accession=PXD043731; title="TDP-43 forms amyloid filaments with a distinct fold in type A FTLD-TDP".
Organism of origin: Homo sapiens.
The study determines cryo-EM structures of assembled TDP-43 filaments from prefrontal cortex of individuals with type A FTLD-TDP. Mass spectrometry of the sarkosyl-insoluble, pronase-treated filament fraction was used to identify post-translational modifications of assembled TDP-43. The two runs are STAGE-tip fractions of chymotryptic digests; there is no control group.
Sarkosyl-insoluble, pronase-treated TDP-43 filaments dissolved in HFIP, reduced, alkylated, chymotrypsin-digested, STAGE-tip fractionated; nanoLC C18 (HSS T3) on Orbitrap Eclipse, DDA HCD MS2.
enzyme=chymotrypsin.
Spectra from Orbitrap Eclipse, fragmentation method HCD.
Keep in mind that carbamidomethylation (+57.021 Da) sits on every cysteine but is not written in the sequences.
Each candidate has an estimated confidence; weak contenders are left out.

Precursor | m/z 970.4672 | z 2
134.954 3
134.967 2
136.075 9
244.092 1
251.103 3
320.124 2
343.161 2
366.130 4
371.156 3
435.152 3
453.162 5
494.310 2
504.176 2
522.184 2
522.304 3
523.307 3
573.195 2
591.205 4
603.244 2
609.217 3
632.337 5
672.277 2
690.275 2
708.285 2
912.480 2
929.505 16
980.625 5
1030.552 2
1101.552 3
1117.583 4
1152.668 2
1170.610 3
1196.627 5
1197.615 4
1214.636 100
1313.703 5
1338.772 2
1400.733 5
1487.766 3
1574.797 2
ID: SDYSSSVPSTPSISQREL - confident
Precursor mass error: +1.4 ppm
Cleavages seen: 9 of 17
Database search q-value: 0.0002
From protein: Arf-GAP with GTPase, ANK repeat and PH domain-containing protein 3 (AGAP3, Q96P47)
Precursor neutral mass: 1938.920 Da
Order not shown by the fragments: S1-Y3, P11-I13, S14-L18
Fragment matches: 632.34 y5 | 929.51 y8 +PSI | 1030.55 y9 +T | 1117.58 y10 +S | 1214.64 y11 +P | 1313.70 y12 +V | 1400.73 y13 +S | 1487.77 y14 +S | 1574.80 y15 +S | 366.13 b3 +SDY | 453.16 b4 +S | 912.48 y8-NH3 | 1196.63 y11-H2O | 1197.62 y11-NH3 | 435.15 b4-H2O | 522.18 b5-H2O | 609.22 b6-H2O | 708.29 b7-H2O | 251.10 int. YS | 136.08 imm. Y